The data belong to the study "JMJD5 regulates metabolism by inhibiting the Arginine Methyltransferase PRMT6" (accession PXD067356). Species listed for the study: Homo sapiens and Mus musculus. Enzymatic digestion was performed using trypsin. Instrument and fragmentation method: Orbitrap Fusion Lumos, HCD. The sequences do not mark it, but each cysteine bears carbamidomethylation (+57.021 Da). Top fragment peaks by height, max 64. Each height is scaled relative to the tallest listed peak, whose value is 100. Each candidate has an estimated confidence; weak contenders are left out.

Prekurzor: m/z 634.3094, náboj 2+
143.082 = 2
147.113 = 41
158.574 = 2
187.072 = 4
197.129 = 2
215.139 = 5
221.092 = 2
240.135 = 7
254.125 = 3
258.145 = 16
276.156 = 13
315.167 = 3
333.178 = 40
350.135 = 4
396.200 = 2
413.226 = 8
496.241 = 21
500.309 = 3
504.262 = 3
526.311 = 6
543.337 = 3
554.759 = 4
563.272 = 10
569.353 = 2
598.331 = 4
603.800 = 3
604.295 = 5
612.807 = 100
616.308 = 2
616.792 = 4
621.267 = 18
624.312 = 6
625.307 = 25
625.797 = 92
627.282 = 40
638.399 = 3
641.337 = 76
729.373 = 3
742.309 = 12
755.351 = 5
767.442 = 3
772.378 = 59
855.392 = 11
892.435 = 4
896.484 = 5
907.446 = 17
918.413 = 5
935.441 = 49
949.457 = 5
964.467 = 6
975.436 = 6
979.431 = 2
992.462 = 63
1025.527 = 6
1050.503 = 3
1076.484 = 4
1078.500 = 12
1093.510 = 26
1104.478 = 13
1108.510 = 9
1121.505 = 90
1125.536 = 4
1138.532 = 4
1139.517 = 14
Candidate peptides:
  (+43.01)-VNRLDMYGEK - strong, 90%
Monoisotopic mass: 1266.6027 Da
Mass error: +1.2 ppm
Intensity explained: 77%
Bonds covered: 8 of 9
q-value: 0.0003
Explained peaks:
mz,ion
147.113,y1
276.156,y2
333.178,y3
496.241,y4
627.282,y5
742.309,y6
855.392,y7
1125.536,y9
563.272,y9^2
143.082,b1
413.226,b3
526.311,b4
641.337,b5
772.378,b6
935.441,b7
992.462,b8
1121.505,b9
258.145,y2-H2O
315.167,y3-H2O
1108.510,y9-NH3
554.759,y9-NH3^2
396.200,b3-NH3
624.312,b5-NH3
755.351,b6-NH3
918.413,b7-NH3
975.436,b8-NH3
1104.478,b9-NH3
907.446,a7
964.467,a8
1093.510,a9
625.307,precursor-H2O^2
625.797,precursor-NH3^2
187.072,internal-GE
221.092,internal-YG
350.135,internal-YGE